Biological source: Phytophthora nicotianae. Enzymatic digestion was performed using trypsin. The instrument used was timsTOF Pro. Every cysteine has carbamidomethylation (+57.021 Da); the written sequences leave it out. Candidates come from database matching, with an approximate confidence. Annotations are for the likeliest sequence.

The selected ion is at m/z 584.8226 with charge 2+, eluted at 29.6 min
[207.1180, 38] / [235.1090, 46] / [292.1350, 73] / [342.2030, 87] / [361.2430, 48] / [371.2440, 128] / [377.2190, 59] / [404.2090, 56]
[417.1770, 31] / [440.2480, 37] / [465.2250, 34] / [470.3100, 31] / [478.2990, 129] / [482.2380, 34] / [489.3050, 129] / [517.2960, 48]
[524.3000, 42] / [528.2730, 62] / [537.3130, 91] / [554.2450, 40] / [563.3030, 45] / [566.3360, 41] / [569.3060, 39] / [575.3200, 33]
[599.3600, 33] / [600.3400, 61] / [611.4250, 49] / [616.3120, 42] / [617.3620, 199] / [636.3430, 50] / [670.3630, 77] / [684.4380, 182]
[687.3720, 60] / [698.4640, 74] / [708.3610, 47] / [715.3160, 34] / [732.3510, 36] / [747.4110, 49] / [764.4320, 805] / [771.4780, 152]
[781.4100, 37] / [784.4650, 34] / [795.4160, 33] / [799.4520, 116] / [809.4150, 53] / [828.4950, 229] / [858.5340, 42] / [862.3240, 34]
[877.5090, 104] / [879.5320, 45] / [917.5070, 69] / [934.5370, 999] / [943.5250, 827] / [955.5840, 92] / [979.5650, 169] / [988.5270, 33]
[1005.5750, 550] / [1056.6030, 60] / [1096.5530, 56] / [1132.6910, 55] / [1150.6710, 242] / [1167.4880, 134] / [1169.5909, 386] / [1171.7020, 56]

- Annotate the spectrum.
    361.2430 y3
  489.3050 y4
  617.3620 y5
  764.4320 y6
  877.5090 y7
  934.5370 y8
  1005.5750 y9
  235.1090 b2
  599.3600 y5-H2O
  600.3400 y5-NH3
  747.4110 y6-NH3
  917.5070 y8-NH3

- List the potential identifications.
  #1 YAGIFQQLTK: 0.99

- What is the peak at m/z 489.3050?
  The m/z 489.3050 peak is y4, meaning the last 4 residues (QLTK), charge 1+.

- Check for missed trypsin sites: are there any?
  No missed sites.

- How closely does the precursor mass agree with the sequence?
  Calculated m/z 584.8217 implies an error of +1.6 ppm.

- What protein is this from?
  methionine--tRNA ligase (L914_02990, W2NZY0), residues 111 to 120; number of other genes with the same peptide: 3.